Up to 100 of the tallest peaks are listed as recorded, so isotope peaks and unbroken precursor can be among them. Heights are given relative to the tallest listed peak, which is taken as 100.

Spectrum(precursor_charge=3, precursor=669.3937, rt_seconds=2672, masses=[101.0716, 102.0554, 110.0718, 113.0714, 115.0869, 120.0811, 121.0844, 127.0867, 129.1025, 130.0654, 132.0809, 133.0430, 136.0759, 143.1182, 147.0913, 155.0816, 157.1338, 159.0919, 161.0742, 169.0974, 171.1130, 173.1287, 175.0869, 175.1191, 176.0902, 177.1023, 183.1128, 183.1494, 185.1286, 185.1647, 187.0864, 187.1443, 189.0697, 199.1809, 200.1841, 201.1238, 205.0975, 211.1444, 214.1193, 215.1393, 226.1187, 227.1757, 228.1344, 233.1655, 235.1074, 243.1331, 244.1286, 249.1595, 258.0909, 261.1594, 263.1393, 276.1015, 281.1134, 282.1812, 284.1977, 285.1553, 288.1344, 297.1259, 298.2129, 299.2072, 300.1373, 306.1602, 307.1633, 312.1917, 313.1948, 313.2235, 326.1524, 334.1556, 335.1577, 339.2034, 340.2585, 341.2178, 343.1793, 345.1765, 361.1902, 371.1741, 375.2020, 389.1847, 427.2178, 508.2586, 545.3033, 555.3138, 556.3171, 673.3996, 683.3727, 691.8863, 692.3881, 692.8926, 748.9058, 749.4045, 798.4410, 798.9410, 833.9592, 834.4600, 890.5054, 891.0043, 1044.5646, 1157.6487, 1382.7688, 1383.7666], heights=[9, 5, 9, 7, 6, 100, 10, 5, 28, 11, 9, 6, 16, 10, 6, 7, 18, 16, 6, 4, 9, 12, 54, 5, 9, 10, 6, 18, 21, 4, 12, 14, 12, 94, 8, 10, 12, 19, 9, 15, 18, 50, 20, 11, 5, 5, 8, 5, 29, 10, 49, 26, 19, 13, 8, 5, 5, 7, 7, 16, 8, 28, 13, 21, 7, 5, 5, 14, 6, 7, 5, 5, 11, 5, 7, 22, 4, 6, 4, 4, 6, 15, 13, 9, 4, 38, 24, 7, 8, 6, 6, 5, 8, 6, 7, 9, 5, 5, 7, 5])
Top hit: ILLAVNPQLELEKRQEL
Confidence in the match: 99%
PTMs: none; Elemental formula: C90H156N24O27; Share of listed intensity explained: 28%; Cleavages seen: 9 of 16; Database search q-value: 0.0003; Order taken from the database: P7-Q8, E10-E12, R14-L17
Interpreted peaks:
545.3033	y4
673.3996	y5
1044.5646	y8
1157.6487	y9
1382.7688	y11
691.8863	y11++
748.9058	y12++
798.4410	y13++
833.9592	y14++
890.5054	y15++
227.1757	b2
340.2585	b3
243.1331	y2-H2O
683.3727	y11-NH3++
199.1809	a2
284.1977	int LAV
285.1553	int AVN
298.2129	int LLA
339.2034	int PQL
101.0716	immonium Q
102.0554	immonium E
200.1841	a2 isotope
692.3881	y11++ isotope
692.8926	y11++ 2nd isotope
749.4045	y12++ isotope
798.9410	y13++ isotope
834.4600	y14++ isotope
891.0043	y15++ isotope
1383.7666	y11 isotope

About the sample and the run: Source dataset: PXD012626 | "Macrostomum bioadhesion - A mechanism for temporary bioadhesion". Sample: Macrostomum lignano. The sample: strain: DV1. The proteins had been digested by trypsin. The instrument in this experiment was Q Exactive; ions were fragmented by HCD.